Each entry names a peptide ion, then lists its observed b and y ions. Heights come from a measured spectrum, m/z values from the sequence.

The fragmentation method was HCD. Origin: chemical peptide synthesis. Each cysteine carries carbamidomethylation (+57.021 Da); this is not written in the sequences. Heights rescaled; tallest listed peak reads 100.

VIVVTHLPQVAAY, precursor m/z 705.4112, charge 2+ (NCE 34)
<pre>
[182.08, 100] y1+
[213.16, 81] b2+
[253.12, 50] y2+
[312.23, 25] b3+
[324.16, 3] y3+
[411.30, 6] b4+
[430.27, 2] b8++
[494.30, 29] b9++
[512.34, 5] b5+
[543.84, 6] b10++
[648.34, 11] y6+
[649.40, 31] b6+
[762.49, 76] b7+
[859.54, 5] b8+
[987.60, 66] b9+
[999.53, 2] y9+
[1086.67, 13] b10+
[1098.59, 3] y10+
[1157.70, 7] b11+
[1197.66, 5] y11+
[1228.74, 2] b12+
</pre>

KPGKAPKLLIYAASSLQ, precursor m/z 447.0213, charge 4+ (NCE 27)
<pre>
[147.08, 100] y1+
[226.15, 6] b2+
[260.16, 17] y2+
[283.18, 2] b3+
[347.19, 3] y3+
[349.57, 1] b10+++
[403.93, 2] b11+++
[410.77, 5] b8++
[411.27, 6] b4+
[427.61, 11] b12+++
[434.22, 7] y4+
[451.29, 8] b13+++
[467.32, 22] b9++
[480.30, 3] b14+++
[482.31, 5] b5+
[505.26, 7] y5+
[523.86, 51] b10++
[576.30, 6] y6+
[579.36, 1] b6+
[605.39, 32] b11++
[640.91, 47] b12++
[676.43, 27] b13++
[707.46, 1] b7+
[719.94, 14] b14++
[739.36, 2] y7+
[763.46, 17] b15++
[820.54, 2] b8+
[933.62, 2] b9+
[1046.71, 2] b10+
</pre>

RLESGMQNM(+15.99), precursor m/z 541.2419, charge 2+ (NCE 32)
<pre>
[166.05, 76] y1+
[270.19, 5] b2+
[280.10, 45] y2+
[337.67, 4] b6++
[399.24, 25] b3+
[401.70, 4] b7++
[408.15, 4] y3+
[458.72, 3] b8++
[486.27, 14] b4+
[543.29, 72] b5+
[674.33, 100] b6+
[802.39, 91] b7+
[916.43, 44] b8+
</pre>

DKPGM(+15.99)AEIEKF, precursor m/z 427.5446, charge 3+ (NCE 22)
<pre>
[166.09, 20] y1+
[244.13, 30] b2+
[268.66, 9] y4++
[273.12, 32] b5++
[294.18, 27] y2+
[308.64, 13] b6++
[333.18, 2] y5++
[368.70, 8] y6++
[373.16, 24] b7++
[398.20, 14] b4+
[423.22, 35] y3+
[429.70, 1] b8++
[442.22, 2] y7++
[519.25, 100] y9++
[536.31, 82] y4+
[545.24, 21] b5+
[558.27, 3] b10++
[583.30, 3] y10++
[616.28, 21] b6+
[665.35, 24] y5+
[736.39, 22] y6+
[745.32, 17] b7+
[858.40, 1] b8+
[987.45, 3] b9+
</pre>